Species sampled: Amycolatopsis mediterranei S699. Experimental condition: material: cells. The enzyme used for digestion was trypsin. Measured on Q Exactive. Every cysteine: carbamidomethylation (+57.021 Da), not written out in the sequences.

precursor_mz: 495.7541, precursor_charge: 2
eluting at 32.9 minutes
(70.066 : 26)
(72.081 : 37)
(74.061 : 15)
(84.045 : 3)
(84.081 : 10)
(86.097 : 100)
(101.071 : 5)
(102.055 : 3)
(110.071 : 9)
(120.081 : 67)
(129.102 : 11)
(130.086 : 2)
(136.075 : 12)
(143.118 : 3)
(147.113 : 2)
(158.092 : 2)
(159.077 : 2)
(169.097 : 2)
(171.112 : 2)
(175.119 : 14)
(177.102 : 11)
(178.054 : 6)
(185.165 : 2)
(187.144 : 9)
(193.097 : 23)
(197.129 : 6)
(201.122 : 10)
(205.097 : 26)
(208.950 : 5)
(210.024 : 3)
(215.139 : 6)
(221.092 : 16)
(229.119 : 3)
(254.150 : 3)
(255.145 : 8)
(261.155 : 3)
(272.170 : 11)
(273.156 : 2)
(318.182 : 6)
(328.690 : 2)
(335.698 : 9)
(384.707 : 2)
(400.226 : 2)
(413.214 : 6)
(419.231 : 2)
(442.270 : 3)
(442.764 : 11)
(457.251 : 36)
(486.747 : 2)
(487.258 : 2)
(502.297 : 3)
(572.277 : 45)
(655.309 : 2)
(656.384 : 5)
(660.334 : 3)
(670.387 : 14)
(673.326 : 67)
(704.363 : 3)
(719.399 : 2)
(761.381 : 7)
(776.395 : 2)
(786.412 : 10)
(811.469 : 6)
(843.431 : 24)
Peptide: FGLTDGQPR [very high]
Mods: none
Monoisotopic mass: 989.4930 Da
Mass error: +0.6 ppm
Matched intensity: 69%
Source protein: RNA polymerase sigma factor SigA (sigA, A0A9R0NUY9)
Ions assigned: 86.097 = Imm-L/I; 673.326 = y6; 120.081 = Imm-F; 572.277 = y5; 457.251 = y4; 205.097 = b2; 70.066 = Imm-P; 843.431 = y8; 74.061 = Imm-T; 175.119 = y1; 177.102 = a2; 272.170 = y2; 786.412 = y7; 187.144 = internal LT-CO; 255.145 = y2-NH3; 413.214 = y8-H2O++; 197.129 = internal LT-H2O; 318.182 = b3; 215.139 = internal LT; 101.071 = Imm-Q; 143.118 = internal GL-CO; 84.045 = Imm-Q-NH3; 419.231 = b4; 171.112 = internal GL; 384.707 = y7-H2O++; 655.309 = y6-H2O; 486.747 = precursor-H2O++; 158.092 = y1-NH3; 400.226 = y3